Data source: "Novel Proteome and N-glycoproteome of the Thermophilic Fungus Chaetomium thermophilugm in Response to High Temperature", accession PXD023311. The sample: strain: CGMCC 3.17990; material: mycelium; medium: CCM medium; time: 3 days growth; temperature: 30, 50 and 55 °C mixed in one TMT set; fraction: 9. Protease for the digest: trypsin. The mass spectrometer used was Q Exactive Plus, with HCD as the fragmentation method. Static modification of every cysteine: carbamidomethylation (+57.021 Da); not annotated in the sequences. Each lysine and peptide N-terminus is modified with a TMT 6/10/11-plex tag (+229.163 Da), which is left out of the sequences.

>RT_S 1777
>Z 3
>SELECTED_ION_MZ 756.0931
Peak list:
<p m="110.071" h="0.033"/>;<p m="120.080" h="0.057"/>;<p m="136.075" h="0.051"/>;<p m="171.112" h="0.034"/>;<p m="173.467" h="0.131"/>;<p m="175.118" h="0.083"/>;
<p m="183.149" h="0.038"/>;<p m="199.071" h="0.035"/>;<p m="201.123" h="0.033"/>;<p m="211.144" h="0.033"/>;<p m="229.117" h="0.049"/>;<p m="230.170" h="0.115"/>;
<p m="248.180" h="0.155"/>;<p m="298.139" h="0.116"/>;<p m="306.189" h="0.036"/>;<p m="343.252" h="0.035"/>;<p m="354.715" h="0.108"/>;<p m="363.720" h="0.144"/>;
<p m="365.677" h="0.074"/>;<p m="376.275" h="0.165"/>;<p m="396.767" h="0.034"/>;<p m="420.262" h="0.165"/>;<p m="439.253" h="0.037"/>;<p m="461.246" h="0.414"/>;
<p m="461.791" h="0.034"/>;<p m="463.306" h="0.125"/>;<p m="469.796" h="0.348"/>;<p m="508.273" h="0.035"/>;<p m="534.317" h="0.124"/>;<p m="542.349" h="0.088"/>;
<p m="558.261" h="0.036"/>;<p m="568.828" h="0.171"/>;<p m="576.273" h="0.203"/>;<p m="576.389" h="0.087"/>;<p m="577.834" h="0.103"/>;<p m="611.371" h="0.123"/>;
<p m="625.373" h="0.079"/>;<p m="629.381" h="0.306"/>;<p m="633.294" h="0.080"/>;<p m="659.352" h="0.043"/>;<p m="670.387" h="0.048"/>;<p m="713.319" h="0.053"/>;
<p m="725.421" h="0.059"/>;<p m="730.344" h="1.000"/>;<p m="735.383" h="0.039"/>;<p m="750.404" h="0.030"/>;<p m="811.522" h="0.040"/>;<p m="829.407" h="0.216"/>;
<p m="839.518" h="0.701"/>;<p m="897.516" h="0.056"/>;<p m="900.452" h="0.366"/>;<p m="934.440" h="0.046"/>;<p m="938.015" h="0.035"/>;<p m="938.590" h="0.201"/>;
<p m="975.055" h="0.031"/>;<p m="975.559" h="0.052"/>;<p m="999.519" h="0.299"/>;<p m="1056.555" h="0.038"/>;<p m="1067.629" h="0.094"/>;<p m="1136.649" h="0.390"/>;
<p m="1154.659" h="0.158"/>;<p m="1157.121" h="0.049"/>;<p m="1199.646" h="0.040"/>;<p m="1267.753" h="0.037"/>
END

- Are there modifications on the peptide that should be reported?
  Yes, it bears deamidation on N16.

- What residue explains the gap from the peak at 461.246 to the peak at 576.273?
  With a residue mass of 115.027, asparagine (N) with deamidation matches the gap of 115.027.

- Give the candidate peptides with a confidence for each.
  {"LAQSPLVESIVAVPGN(+0.98)GGTAR": "99%"}

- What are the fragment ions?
  - y8, 730.344
- b6, 839.518
- y5, 461.246
- b9-H2O, 1136.649
- y10, 900.452
- b4, 629.381
- y11, 999.519
- y6, 576.273
- b7, 938.590
- b9, 1154.659
- b4-H2O, 611.371
- intact tag, 230.170
- b8, 1067.629
- b3, 542.349
- y1, 175.118
- y7, 633.294
- y8 2+, 365.677
- y8-NH3, 713.319
- internal-VE, 229.117
- y13, 1199.646
- a6, 811.522
- internal-PL-CO, 183.149
- internal-PLVE, 439.253
- b10, 1267.753
- y6-H2O, 558.261
- b1, 343.252
- internal-VA, 171.112
- internal-PL, 211.144
- internal-SI, 201.123

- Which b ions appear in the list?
  b1, b3, b4, b6, b7, b8, b9 and b10.

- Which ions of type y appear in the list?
  y1, y5, y6, y7, y8, y10, y11 and y13.

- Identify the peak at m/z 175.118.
  Peak at m/z 175.118, assigned y1: the last residue (R), charge 1+.

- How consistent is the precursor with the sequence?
  Calculation gives m/z 756.0917, hence an error of +1.9 ppm.